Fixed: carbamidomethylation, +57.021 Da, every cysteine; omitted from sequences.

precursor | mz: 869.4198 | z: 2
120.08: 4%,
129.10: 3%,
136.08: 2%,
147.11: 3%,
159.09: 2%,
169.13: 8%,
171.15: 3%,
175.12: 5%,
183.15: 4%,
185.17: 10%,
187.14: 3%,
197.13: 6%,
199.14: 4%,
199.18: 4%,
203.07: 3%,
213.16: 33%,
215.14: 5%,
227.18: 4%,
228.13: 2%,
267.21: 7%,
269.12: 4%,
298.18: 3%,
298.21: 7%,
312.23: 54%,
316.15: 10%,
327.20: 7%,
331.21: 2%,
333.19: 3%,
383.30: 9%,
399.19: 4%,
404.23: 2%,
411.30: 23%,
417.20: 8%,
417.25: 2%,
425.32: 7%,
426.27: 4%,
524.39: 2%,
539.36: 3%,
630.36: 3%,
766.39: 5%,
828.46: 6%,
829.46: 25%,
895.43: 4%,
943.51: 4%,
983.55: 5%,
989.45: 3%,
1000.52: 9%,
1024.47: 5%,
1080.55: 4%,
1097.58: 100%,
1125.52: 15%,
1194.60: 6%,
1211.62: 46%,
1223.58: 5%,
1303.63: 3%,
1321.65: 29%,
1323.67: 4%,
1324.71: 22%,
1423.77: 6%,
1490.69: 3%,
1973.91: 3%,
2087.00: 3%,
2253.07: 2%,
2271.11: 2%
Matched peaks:
m/z 147.11: y1
m/z 333.19: y2
m/z 404.23: y3
m/z 766.39: y6
m/z 895.43: y7
m/z 1024.47: y8
m/z 1125.52: y9
m/z 1321.65: y11
m/z 203.07: b2
m/z 316.15: b3
m/z 417.20: b4
m/z 129.10: y1-H2O
m/z 1303.63: y11-H2O
m/z 399.19: b4-H2O
m/z 120.08: immonium F
m/z 159.09: immonium W
First choice: SDLTPVTEESFQAWK - very strong
Mods: none | Formula: C78H116N18O27 | Mass error: -0.4 ppm | Explained intensity: 18% | Bond coverage: 10 of 14 | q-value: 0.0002 | Protein match: ZC3H15/TMA46 family C-terminal domain-containing protein (Tb08.29H22.350, Q57W13) | Order not shown by the fragments: S1-D2, P5-V6, S10-Q12

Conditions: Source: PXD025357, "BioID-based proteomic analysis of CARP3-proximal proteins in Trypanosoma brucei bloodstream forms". Organism(s): Trypanosoma brucei. Sample conditions: material: cells; time: bloodstream form. Proteins were proteolysed with trypsin. Data acquired on Q Exactive. Where isotope peaks gave a fragment's charge, it was converted to its singly charged m/z.